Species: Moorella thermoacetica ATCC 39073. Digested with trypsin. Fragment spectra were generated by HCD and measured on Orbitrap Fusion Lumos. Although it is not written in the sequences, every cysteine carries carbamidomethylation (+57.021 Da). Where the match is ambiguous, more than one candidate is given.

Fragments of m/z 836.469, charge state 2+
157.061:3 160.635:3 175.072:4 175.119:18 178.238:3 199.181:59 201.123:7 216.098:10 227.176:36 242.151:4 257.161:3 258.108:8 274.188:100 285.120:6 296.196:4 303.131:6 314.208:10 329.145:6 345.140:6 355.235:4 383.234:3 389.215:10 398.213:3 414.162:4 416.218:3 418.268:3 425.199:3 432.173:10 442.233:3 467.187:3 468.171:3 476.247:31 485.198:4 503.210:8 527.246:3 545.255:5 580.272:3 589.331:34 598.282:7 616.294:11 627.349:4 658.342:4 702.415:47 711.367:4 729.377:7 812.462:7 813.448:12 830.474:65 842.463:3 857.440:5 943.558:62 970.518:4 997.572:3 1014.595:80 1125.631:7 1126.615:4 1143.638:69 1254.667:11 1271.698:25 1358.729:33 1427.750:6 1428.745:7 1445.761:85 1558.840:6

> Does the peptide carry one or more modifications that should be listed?
The answer is no.

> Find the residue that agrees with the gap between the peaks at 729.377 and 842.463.
Gap 113.086: leucine or isoleucine (L/I), residue mass 113.084.

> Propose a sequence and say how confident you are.
ILSSQEALQLLSDVR
P(correct): 0.99
Not ruled out: none

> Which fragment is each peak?
274.188 y2; 1445.761 y13; 1014.595 y9; 1143.638 y10; 830.474 y7; 943.558 y8; 199.181 a2; 702.415 y6; 227.176 b2; 589.331 y5; 1358.729 y12; 476.247 y4; 1271.698 y11; 175.119 y1; 813.448 y7-NH3; 1254.667 y11-NH3; 314.208 b3; 389.215 y3; 432.173 internal SSQE; 216.098 internal SQ; 258.108 internal QE; 201.123 internal LS; 729.377 b7; 812.462 y7-H2O; 1125.631 y10-H2O; 1428.745 y13-NH3; 329.145 internal QEA; 1427.750 y13-H2O; 345.140 internal SQE; 1558.840 y14; 303.131 internal SSQ; 285.120 internal SSQ-H2O; 296.196 b3-H2O; 627.349 y11-H2O²⁺; 711.367 b7-H2O; 355.235 internal LQL; 242.151 internal LQ; 175.072 internal SS; 970.518 b9; 1126.615 y10-NH3; 658.342 b6; 442.233 internal QEAL; 257.161 y2-NH3; 997.572 y9-NH3; 157.061 internal SS-H2O; 842.463 b8

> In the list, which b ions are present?
b2, b3, b6, b7, b8 and b9.

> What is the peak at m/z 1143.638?
m/z: 1143.638 | Ion: y10 | Description: the last 10 residues (EALQLLSDVR), charge 1+